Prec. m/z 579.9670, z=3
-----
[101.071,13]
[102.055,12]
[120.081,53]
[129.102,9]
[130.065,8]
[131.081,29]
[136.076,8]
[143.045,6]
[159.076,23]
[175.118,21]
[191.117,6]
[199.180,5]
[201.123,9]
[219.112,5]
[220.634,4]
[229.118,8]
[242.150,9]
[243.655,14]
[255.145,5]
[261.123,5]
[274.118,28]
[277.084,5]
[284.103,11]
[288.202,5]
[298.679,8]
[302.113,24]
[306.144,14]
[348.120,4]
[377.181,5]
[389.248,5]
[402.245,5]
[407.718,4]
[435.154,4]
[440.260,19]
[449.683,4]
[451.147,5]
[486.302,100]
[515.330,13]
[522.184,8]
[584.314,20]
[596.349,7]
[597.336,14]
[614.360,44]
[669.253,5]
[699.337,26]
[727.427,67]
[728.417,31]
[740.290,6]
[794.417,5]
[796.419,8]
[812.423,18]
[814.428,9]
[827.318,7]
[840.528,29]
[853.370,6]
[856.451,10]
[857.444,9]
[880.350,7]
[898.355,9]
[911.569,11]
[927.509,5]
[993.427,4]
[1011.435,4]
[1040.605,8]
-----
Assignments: {"y1": 175.118, "y2": 288.202, "y3": 389.248, "y4": 486.302, "y4(2+)": 243.655, "y5": 614.360, "y7": 840.528, "y8": 911.569, "y9": 1040.605, "b2": 159.076, "b3": 306.144, "b4": 377.181, "b8": 827.318, "b9": 898.355, "b10": 1011.435, "y5-H2O": 596.349, "y5-NH3": 597.336, "y5-H2O(2+)": 298.679, "b9-H2O": 880.350, "b10-H2O": 993.427, "a2": 131.081, "int. AF-CO": 191.117, "int. AF": 219.112, "int. LQ": 242.150, "int. M[+15.9949]E": 277.084, "int. M[+15.9949]EA": 348.120, "int. SM[+15.9949]EA": 435.154, "int. SSM[+15.9949]E": 451.147, "Q immonium": 101.071, "E immonium": 102.055, "F immonium": 120.081}
Sequences that fit: {"SAFASSM[+15.9949]EALLQPTIR": 0.99}
Matched intensity: 54%; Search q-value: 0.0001; Measured neutral mass: 1736.879 Da; Stretches of unproven order: S1-A2, S5-M7
Probable co-eluting peptide: DLKLENTLLDGSPAPR, charge 3, m/z 580.32; its peaks: b2 229.118, y4 440.260, y6 584.314, y7 699.337, y8 812.423, b7 814.428, b8 927.509

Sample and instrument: The material is from Marchantia polymorpha. enzyme=trypsin. Setup: Q Exactive Plus, HCD.